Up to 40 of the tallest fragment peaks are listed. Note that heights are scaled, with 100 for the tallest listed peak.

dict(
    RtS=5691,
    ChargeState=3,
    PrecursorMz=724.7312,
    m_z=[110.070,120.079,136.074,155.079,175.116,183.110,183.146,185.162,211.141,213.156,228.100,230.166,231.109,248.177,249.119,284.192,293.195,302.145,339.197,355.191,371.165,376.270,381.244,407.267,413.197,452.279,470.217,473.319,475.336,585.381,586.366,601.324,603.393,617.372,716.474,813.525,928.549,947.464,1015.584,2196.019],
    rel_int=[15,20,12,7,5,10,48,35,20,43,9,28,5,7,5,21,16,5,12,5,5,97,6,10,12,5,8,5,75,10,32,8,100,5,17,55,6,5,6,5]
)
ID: VLAFTSVGDGPLSDPIQVK[TMT6plex], probability 99%
PTMs: a TMT 6/10/11-plex tag on K19; Chemical formula: C96[13C]4H163N22[15N]O30; Calculated monoisotopic mass: 2171.2041 Da; Error: -14.9 ppm; Matched intensity: 85%; Bond coverage: 10 of 18; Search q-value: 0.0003; Protein match: Receptor-type tyrosine-protein phosphatase S (Ptprs, B0V2N1); Residues: 488-506; Measured neutral mass: 2171.172 Da; Stretches of unproven order: V1-L2, F4-G10, P11-L12
Labelled peaks:
m/z 120.079: imm F
m/z 155.079: int GP
m/z 183.146: int PL-CO
m/z 185.162: a2
m/z 211.141: int PL
m/z 213.156: b2
m/z 230.166: whole tag
m/z 231.109: int FT-H2O
m/z 249.119: int FT
m/z 284.192: b3
m/z 339.197: int PIQ
m/z 355.191: int GPLS
m/z 376.270: y1
m/z 407.267: y5 2+
m/z 413.197: int PLSD
m/z 475.336: y2
m/z 585.381: y3-H2O
m/z 586.366: y3-NH3
m/z 601.324: b6-H2O
m/z 603.393: y3
m/z 716.474: y4
m/z 813.525: y5
m/z 928.549: y6
m/z 947.464: b10
m/z 1015.584: y7

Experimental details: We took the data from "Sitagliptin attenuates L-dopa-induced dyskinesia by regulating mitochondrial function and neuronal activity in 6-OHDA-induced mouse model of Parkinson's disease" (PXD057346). Species: Mus musculus. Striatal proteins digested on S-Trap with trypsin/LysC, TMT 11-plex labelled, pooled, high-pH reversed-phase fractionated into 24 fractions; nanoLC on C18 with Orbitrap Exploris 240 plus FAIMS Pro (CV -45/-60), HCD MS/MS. Sample conditions: run type: fraction series; material: striatum; mixed conditions: vehicle + L-dopa and sitagliptin + L-dopa; fraction: fraction 03. Enzyme: trypsin. Fragmentation by HCD; spectra measured on Orbitrap Exploris 240.